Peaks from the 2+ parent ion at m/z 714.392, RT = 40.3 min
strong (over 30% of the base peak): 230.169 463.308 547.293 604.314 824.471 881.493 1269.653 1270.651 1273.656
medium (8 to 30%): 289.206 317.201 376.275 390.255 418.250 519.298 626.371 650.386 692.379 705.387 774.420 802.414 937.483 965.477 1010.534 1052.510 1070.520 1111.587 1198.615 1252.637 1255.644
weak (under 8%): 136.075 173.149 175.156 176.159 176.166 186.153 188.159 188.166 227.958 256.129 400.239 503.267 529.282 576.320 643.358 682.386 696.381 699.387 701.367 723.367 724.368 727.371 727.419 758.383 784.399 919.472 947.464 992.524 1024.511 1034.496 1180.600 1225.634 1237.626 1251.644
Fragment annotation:
376.28 → y1+
463.31 → y2+
626.37 → y3+
727.42 → y4+
824.47 → y5+
881.49 → y6+
1010.53 → y7+
1111.59 → y8+
317.20 → b1+
418.25 → b2+
547.29 → b3+
604.31 → b4+
701.37 → b5+
802.41 → b6+
965.48 → b7+
1052.51 → b8+
992.52 → y7-H2O+
400.24 → b2-H2O+
529.28 → b3-H2O+
784.40 → b6-H2O+
947.46 → b7-H2O+
1034.50 → b8-H2O+
289.21 → a1+
390.26 → a2+
519.30 → a3+
576.32 → a4+
774.42 → a6+
937.48 → a7+
1024.51 → a8+
705.39 → p-H2O++
256.13 → int GPT
136.08 → immonium Y
230.17 → tag ion
Putative IDs: {"[TMT6plex]-STEGPTYSK[TMT6plex]": "confident"}
Calculated monoisotopic mass: 1426.7710 Da
Backbone bonds with an ion: 8 of 8
Peptide ends: one end was not made by the enzyme
Order not shown by the fragments: none

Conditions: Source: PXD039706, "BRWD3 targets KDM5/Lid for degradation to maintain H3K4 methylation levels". Biological source: Drosophila melanogaster. Sample details: material: embryos; time: 18-24 h after egg laying; extract: anti-HA immunoprecipitation; mixed conditions: BRWD3-HA IP and Oregon-R control IP, 3 replicates each. Digestion enzyme: trypsin. Spectra from Orbitrap Fusion, fragmentation method HCD.